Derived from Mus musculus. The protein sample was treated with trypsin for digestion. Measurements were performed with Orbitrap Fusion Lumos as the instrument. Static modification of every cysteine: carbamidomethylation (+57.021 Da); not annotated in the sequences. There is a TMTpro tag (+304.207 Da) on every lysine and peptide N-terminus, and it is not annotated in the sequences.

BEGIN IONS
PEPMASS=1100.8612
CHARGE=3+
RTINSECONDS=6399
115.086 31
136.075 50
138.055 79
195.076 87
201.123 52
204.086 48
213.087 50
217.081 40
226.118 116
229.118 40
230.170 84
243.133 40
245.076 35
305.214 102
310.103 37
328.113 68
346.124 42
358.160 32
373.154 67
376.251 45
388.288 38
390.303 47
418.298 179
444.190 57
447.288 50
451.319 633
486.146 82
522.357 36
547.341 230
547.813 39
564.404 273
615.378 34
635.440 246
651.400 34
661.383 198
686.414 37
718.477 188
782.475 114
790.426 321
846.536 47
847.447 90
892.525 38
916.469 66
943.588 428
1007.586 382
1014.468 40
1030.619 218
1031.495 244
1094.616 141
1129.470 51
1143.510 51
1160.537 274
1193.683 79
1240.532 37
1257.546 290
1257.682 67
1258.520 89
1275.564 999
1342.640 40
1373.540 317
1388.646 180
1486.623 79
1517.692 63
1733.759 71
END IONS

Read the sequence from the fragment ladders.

For the precursor at m/z 1100.8612 in charge state 3+, the neutral mass is 3299.562 Da.

We read the y series from the C-terminus, starting from water plus a proton (19.018):
y1 451.319: +432.301 = K(+304.21)
y2 564.404: +113.085 = L/I
y3 635.440: +71.036 = A
y4 782.475: +147.035 = M(+15.99)
y6 1007.586: +225.111 = a gap that could be P + Q
y7 1094.616: +87.030 = S
y8 1257.682: +163.066 = Y
MH+ - last y ion: 2042.89 = an unresolved gap

The b-ion series, read from the N-terminus, with a start of 1.007 (one proton):
b1 418.298: +417.291 = L/I with the terminal +304.21
b2 547.341: +129.043 = E
b3 661.383: +114.042 = N
b4 790.426: +129.043 = E
b5 847.447: +57.021 = G
b? 1129.470: +282.023 = an unresolved gap
b? 1258.520: +129.050 = E
b? 1373.540: +115.020 = D
b? 1486.623: +113.083 = L/I

b 1486.623 plus y 1257.682 differs from the neutral mass plus two protons by 557.27 = an unresolved gap

What the steps support is LENEG<gap 282.023>EDL<gap 557.27>YS<gap 225.111>M(+15.99)ALK; they leave the rest open. Mass does not tell L from I, so L stands for either.

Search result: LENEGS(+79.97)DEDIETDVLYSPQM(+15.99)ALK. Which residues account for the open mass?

- S(+79.97)D: calculated 282.025, observed 282.023
- ETDVL: calculated 557.270, observed 557.27
- PQ: calculated 225.111, observed 225.111
Whole peptide: calculated 3299.565 Da, measured 3299.562.

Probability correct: 99%
Annotation: immonium Y (136.075), internal-DI-CO (201.123), internal-TD (217.081), internal-PQ (226.118), internal-DI (229.118), internal-IE (243.133), internal-DE (245.076), tag ion (305.214), internal-ETD-H2O (328.113), internal-ETD (346.124), internal-EDI (358.160), internal-PQM(+15.99) (373.154), a1 (390.303), b1 (418.298), internal-PQM(+15.99)A (444.190), y1 (451.319), b2 (547.341), y7++ (547.813), y2 (564.404), y3 (635.440), b3 (661.383), y4-CH4SO (718.477), y4 (782.475), b4 (790.426), y5-CH4SO (846.536), b5 (847.447), b6-H3PO4 (916.469), y6-CH4SO (943.588), y6 (1007.586), y7-CH4SO (1030.619), b7-H3PO4 (1031.495), y7 (1094.616), b7 (1129.470), b8-H3PO4 (1160.537), y8-CH4SO (1193.683), y8 (1257.682), b8 (1258.520), b9-H3PO4 (1275.564), b9 (1373.540), b10-H3PO4 (1388.646), b10 (1486.623), b11-H3PO4 (1517.692), b13-H3PO4 (1733.759)